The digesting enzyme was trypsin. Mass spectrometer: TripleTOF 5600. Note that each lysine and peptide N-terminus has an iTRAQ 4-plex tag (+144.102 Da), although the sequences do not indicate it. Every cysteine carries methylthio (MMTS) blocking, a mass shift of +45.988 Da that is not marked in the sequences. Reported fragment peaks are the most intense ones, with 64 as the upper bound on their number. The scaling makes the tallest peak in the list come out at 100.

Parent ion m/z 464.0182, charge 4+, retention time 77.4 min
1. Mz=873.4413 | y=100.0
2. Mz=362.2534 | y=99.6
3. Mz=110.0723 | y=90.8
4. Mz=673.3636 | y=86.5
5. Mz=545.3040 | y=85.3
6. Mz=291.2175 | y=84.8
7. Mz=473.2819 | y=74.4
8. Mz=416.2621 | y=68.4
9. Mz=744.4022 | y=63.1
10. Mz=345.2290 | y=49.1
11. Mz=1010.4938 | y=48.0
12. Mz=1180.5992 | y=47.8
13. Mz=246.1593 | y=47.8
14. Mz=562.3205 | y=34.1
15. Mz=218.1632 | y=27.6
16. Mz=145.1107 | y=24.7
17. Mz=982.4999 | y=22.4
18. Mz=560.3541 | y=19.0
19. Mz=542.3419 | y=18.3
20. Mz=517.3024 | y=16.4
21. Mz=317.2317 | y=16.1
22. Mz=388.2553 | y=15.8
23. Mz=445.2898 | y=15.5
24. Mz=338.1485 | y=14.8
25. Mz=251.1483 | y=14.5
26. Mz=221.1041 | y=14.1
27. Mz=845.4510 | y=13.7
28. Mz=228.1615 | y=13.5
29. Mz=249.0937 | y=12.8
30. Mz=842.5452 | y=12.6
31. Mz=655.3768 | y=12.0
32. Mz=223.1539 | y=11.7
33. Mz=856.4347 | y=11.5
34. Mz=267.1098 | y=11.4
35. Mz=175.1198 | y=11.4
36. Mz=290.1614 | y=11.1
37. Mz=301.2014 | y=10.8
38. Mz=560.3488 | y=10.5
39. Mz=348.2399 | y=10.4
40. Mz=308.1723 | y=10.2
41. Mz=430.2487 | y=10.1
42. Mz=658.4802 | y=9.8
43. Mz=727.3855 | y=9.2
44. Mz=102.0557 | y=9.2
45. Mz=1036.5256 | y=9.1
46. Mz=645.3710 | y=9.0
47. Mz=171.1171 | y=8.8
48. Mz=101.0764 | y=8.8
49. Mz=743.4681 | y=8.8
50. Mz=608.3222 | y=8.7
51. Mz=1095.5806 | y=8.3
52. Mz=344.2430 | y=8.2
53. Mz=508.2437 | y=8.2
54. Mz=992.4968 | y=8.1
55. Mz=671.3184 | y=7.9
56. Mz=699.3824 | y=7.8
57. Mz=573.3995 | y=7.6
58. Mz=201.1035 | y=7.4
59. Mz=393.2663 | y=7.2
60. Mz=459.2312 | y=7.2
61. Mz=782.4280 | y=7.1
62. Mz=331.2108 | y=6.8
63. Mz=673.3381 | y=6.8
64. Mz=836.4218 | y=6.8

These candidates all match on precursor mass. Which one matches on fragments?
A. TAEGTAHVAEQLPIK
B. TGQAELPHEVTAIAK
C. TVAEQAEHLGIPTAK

The answer is C.

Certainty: 99%
Ion assignments: [(102.0557, "immonium E"), (110.0723, "immonium H"), (145.1107, "tag ion"), (218.1632, "a1"), (223.1539, "int HL-CO"), (246.1593, "b1"), (251.1483, "int HL"), (267.1098, "int EH"), (291.2175, "y1"), (308.1723, "int HLG"), (317.2317, "a2"), (338.1485, "int AEH"), (344.2430, "y2-H2O"), (345.2290, "b2"), (362.2534, "y2"), (416.2621, "b3"), (445.2898, "y3-H2O"), (542.3419, "y4-H2O"), (545.3040, "b4"), (560.3541, "y4"), (645.3710, "a5"), (673.3636, "b5"), (727.3855, "b6-NH3"), (744.4022, "b6"), (845.4510, "a7"), (873.4413, "b7"), (992.4968, "b8-H2O"), (1010.4938, "b8"), (1180.5992, "b10")]